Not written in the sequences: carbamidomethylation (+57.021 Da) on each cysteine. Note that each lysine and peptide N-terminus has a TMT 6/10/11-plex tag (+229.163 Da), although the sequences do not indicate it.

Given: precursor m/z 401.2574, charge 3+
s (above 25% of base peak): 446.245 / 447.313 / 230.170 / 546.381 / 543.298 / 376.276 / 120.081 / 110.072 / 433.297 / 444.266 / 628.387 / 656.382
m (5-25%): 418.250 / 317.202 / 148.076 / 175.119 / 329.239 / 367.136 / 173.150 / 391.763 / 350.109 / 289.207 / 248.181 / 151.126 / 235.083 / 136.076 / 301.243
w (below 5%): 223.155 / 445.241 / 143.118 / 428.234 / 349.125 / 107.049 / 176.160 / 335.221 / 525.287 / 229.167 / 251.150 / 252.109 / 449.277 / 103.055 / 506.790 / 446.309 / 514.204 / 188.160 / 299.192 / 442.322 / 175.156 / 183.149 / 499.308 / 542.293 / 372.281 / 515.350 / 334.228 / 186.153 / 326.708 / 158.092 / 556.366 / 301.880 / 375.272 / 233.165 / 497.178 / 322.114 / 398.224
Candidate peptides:
  SEPIVAK (confidence 0.95)
Modifications: only the fixed ones | Precursor mass error: +1.7 ppm | Backbone bonds with an ion: 6 of 6 | From protein: Titin (Ttn, A2ASS6) | Location: 21953-21959 | Taxon: Mus musculus | Order not fixed by the main ion series: none
Annotation: b2 = 446.245; y2 = 447.313; cleaved tag = 230.170; y3 = 546.381; b3 = 543.298; y1 = 376.276; a4 = 628.387; b4 = 656.382; a2 = 418.250; b1 = 317.202; a1 = 289.207; b2-H2O = 428.234; b3-H2O = 525.287

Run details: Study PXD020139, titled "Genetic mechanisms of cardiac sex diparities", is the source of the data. Source organism: Mus musculus. The sample: material: heart; mixed conditions: sexes and strains or genotypes in one TMT set; fraction: 3. The protease here was trypsin. Acquisition details: instrument Q Exactive HF, fragmentation HCD.